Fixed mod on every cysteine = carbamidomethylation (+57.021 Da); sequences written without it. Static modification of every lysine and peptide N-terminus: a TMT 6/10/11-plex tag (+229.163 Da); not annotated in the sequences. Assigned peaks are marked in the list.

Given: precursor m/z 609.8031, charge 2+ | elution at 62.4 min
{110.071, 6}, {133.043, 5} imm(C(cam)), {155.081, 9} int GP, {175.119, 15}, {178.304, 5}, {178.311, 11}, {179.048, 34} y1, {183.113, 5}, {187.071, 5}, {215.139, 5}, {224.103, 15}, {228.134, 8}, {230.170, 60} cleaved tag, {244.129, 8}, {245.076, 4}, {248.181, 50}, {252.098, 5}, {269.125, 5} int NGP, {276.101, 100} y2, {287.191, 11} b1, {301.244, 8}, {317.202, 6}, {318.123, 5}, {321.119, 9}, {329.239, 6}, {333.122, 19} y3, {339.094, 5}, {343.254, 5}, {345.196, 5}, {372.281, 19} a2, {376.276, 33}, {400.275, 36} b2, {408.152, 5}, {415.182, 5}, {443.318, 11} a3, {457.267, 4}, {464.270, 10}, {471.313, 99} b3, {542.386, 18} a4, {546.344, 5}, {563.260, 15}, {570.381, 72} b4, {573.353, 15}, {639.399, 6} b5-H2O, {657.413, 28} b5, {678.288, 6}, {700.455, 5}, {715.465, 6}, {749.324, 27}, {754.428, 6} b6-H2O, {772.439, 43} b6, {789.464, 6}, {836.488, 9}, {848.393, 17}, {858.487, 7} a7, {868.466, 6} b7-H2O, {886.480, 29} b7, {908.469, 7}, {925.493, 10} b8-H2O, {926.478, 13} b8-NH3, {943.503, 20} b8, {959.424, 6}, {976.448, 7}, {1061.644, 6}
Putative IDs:
#1 GLAVSDNGPC (0.99)
Mods: only the fixed ones
Intensity explained: 63%
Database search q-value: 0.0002
From protein: Long-chain-fatty-acid--CoA ligase 5 (Acsl5, Q8JZR0)
Residues: 84-93
Taxon: Mus musculus
Residues whose order the peaks leave open: none

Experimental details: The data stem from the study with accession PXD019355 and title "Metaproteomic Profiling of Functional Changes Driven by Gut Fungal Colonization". Taxon: Mus musculus. Gnotobiotic mice were colonized with a bacterial consortium, a fungal consortium, both, or kept germ-free to study how gut fungi change the host proteome. Jejunal tissue was analysed with TMT 6-plex labelling, with several samples mixed in each run. Experimental condition: material: jejunal tissue. Digest: trypsin. Measured on Orbitrap Fusion Lumos (HCD).